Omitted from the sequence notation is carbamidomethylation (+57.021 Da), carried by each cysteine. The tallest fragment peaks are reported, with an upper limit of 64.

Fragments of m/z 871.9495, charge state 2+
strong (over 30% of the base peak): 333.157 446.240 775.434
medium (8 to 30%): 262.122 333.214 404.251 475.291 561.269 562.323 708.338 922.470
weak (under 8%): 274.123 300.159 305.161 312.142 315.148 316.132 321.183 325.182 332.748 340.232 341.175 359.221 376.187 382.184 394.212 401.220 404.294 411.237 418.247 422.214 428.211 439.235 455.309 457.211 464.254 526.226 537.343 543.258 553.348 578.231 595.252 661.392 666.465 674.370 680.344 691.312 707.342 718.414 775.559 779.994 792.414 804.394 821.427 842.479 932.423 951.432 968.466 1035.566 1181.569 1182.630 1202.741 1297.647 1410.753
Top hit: NFAIDFLM(ox)GGVSAAVSK
Reliability: secure, 99%
Mods: oxidation on M8
Precursor error: +7.8 ppm
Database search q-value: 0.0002
Source protein: ADP/ATP translocase (LOC123403853, M0WZI8)
Organism: Hordeum vulgare
Observed mass: 1741.884 Da
Order not fixed by the main ion series: N1-F2, V15-K17
Ion assignments:
333.214,y3+
404.251,y4+
475.291,y5+
562.323,y6+
661.392,y7+
718.414,y8+
775.434,y9+
922.470,y10+
1035.566,y11+
1182.630,y12+
1297.647,y13+
1410.753,y14+
262.122,b2+
333.157,b3+
446.240,b4+
561.269,b5+
708.338,b6+
821.427,b7+
968.466,b8+
1181.569,b11+
315.148,b3-H2O+
316.132,b3-NH3+
543.258,b5-H2O+
691.312,b6-NH3+
804.394,b7-NH3+
951.432,b8-NH3+
305.161,a3+
418.247,a4+
680.344,a6+
300.159,internal AID
376.187,internal IDF

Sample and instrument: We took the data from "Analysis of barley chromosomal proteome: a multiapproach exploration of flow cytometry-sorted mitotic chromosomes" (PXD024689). Material from Hordeum vulgare was analysed. Formaldehyde-fixed flow-sorted chromosomes were decrosslinked by heat, DNA digested by nuclease, proteins digested with trypsin in-gel or in-solution, peptides fractionated by SCX or reversed-phase microgradient, then nanoLC-MS/MS on a maXis UHR-Q-TOF, top-5 data-dependent CID. Digestion was done with trypsin. The spectra were recorded on maXis.